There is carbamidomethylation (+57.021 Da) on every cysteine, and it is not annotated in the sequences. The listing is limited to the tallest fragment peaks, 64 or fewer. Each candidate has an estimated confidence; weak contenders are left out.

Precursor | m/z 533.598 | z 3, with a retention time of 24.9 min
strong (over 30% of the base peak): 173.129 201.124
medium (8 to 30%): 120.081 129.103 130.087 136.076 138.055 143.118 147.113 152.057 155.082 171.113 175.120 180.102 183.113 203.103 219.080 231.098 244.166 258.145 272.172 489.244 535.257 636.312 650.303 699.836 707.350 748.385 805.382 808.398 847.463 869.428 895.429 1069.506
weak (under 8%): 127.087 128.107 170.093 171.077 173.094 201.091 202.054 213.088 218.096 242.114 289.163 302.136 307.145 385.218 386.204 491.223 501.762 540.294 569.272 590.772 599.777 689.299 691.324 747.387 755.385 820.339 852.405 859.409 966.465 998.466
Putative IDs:
1. SLVTEAENSQHQQK | confident, 99%
Mods: none
Chemical formula: C65H107N21O26
Monoisotopic mass: 1597.7696 Da
Explained intensity: 48%
Backbone bonds with an ion: 9 of 13
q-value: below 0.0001
From protein: Protein 4.1 (EPB41, P11171)
Location: 6-19
Precursor neutral mass: 1597.772 Da
Residues whose order the peaks leave open: S1-L2, S9-Q10, H11-Q13
Annotation: 129.10 [y1-H2O], 130.09 [y1-NH3], 147.11 [y1], 173.13 [a2], 183.11 [b2-H2O], 201.12 [b2], 203.10 [internal TE-CO], 213.09 [internal TE-H2O], 231.10 [internal TE], 258.15 [y2-NH3], 302.14 [internal TEA], 385.22 [y3-H2O], 386.20 [y3-NH3], 491.22 [y8-NH3^2+], 535.26 [y9^2+], 540.29 [y4], 590.77 [y10-H2O^2+], 599.78 [y10^2+], 650.30 [y11^2+], 691.32 [y12-NH3^2+], 699.84 [y12^2+], 755.39 [y6], 852.41 [y7-NH3], 869.43 [y7], 998.47 [y8], 1069.51 [y9]

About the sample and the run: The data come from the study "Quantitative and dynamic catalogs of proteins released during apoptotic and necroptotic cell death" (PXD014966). Source organism: Homo sapiens. Experimental condition: time: 1 h; method: label-free. Cleavage enzyme: trypsin. Fragmentation technique: HCD.